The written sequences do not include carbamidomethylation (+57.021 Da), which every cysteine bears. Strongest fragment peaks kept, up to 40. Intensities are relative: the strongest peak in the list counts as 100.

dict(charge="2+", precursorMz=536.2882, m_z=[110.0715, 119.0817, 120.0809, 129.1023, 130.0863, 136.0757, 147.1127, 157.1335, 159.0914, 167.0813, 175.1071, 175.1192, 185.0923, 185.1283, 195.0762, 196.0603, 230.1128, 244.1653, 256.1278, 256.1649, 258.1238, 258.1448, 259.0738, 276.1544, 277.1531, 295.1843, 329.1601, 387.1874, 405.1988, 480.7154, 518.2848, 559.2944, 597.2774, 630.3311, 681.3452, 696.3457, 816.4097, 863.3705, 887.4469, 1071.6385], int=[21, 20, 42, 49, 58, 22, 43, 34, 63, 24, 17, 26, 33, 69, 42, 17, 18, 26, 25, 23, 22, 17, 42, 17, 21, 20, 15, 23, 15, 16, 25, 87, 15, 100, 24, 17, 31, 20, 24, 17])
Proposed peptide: LAAWAGGAAAGR
Estimated probability: 0.90
Formula: C47H74N16O13
Calculated mass: 1070.5621 Da
Share of listed intensity explained: 38%
Bonds covered: 5 of 11
Measured neutral mass: 1070.562 Da
Order not fixed by the main ion series: L1-A2, G6-G11
Annotated peaks: a2 157.1335, W immonium 159.0914, y1 175.1192, b2 185.1283, b3 256.1649, internal AAW 329.1601, y7 559.2944, y8 630.3311, y9 816.4097, y10 887.4469

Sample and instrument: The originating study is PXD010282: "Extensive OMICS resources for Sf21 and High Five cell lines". Species in the dataset: Spodoptera frugiperda and Trichoplusia ni. Experimental condition: strain: Sf21; material: cells; extract: tryptic peptides, high pH reversed-phase prefractionated; method: MaxQuant Andromeda peak list, HCD FTMS. Peptides were produced with trypsin as the protease. Where isotope peaks gave a fragment's charge, it was converted to its singly charged m/z.